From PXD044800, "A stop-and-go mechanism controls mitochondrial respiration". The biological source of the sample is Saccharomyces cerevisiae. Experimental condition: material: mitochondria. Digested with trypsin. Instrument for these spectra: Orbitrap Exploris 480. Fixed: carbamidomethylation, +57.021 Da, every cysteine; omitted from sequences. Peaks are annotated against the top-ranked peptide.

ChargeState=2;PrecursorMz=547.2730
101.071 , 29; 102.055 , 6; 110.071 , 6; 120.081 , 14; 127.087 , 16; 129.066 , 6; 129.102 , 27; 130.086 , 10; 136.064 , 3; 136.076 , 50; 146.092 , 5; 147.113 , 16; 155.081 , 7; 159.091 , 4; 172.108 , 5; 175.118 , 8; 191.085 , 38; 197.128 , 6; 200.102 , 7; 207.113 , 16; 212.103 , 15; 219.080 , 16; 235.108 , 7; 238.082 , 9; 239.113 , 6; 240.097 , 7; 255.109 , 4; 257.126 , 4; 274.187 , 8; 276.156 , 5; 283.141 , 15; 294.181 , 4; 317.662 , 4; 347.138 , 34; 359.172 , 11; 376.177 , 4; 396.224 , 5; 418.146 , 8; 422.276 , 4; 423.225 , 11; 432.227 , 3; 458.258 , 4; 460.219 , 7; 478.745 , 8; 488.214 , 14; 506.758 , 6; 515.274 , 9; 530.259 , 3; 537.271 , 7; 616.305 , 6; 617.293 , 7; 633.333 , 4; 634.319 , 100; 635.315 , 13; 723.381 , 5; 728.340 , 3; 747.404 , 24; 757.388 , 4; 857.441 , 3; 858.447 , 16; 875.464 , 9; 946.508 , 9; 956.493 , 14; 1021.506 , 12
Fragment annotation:
imm Q: 101.071
imm F: 120.081
y1-18: 129.102
y1-17: 130.086
y1: 147.113
b2-64: 155.081
AQ-28 internal: 172.108
a2: 191.085
AQ internal: 200.102
PN internal: 212.103
b2: 219.080
y2: 276.156
b3-64: 283.141
y5^2+: 317.662
b3: 347.138
PNF internal: 359.172
b4-64: 396.224
y3: 423.225
a4: 432.227
b4: 460.219
PNFQ(deam) internal: 488.214
prec-64^2+: 515.274
y4: 537.271
y5-17: 617.293
y5: 634.319
y6: 747.404
y7-17: 858.447
y7: 875.464
y8: 946.508
Matches:
1) M(ox)AQIPNFQ(deam)K (99%)
Elemental formula: C48H76N12O15S
Error: +3.7 ppm
Matched intensity: 63%
Bond coverage: 8 of 8
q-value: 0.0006
Source protein: Rotenone-insensitive NADH-ubiquinone oxidoreductase, mitochondrial (NDI1, P32340)
Protein's organism: Saccharomyces cerevisiae
Neutral mass: 1092.531 Da
Order not shown by the fragments: none